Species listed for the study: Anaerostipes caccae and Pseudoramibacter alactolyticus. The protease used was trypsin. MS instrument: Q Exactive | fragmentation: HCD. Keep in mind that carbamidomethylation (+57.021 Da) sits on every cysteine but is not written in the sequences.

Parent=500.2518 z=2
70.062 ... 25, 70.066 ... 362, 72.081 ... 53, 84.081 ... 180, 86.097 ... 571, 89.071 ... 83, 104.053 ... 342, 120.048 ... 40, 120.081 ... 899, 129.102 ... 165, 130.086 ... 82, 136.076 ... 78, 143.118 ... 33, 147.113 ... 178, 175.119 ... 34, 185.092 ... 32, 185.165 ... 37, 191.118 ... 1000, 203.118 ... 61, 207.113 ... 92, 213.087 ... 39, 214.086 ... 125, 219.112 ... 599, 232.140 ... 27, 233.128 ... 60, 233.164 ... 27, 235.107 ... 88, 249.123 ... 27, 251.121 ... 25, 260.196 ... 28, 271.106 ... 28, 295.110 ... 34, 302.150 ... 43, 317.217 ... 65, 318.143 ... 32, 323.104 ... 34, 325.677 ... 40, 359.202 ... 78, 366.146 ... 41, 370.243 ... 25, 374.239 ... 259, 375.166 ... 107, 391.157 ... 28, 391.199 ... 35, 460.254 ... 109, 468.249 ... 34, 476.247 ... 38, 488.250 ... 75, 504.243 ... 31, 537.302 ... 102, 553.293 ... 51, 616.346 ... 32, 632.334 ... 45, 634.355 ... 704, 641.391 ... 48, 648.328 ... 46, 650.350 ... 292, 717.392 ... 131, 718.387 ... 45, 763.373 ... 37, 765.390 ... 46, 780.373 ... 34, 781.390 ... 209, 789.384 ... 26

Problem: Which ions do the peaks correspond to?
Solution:
y1 +K: 147.113
y2 +I: 260.196
y3 +G: 317.217
y4 +G: 374.239
y5 +Y: 537.302
y6 +P: 634.355
y7 +M(+15.99): 781.390
y7++: 391.199
b2 +AF: 219.112
b3 +M(+15.99): 366.146
y1-H2O: 129.102
y1-NH3: 130.086
y7-CH4SO: 717.392
y7-CH4SO++: 359.202
b3-CH4SO: 302.150
a2: 191.118
precursor-CH4SO++: 468.249
FM(+15.99) internal: 295.110
PYG internal: 318.143
PYGG internal: 375.166
PYGGI internal: 488.250
immonium P: 70.066
immonium K-NH3: 84.081
immonium L/I: 86.097
immonium M: 104.053
immonium F: 120.081
immonium Y: 136.076

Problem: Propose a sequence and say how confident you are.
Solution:
* AFM(+15.99)PYGGIK	99%

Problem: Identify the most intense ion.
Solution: m/z 191.118 is a2: the first 2 residues (AF), charge 1+, minus CO.

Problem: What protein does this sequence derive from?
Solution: Formate acetyltransferase (pflB, E6MHQ6, Pseudoramibacter alactolyticus), residues 105 to 113.

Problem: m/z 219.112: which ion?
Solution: The signal at m/z 219.112 corresponds to b2, namely the first 2 residues (AF), charge 1+.